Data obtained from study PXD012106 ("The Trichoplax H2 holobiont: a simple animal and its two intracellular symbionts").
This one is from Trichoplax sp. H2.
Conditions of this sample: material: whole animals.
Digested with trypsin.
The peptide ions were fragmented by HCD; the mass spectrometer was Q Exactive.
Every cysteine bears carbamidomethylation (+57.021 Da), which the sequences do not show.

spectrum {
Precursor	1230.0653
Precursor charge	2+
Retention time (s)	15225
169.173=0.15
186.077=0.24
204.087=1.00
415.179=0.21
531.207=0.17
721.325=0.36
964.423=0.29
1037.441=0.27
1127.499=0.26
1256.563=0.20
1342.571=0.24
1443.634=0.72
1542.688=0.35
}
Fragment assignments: {"y6": 721.325, "y8": 964.423, "y11": 1342.571, "y12": 1443.634, "y13": 1542.688}
Proposed sequence: LVSSPCCIVTSQYGWTANMER
Confidence: 90%
Modifications: only the fixed ones
Elemental formula: C104H163N29O34S3
Calculated mass: 2458.1079 Da
Mass error: +3.3 ppm
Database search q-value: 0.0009
Residues the ladder does not order: L1-I8, S11-Y13, G14-W15, T16-R21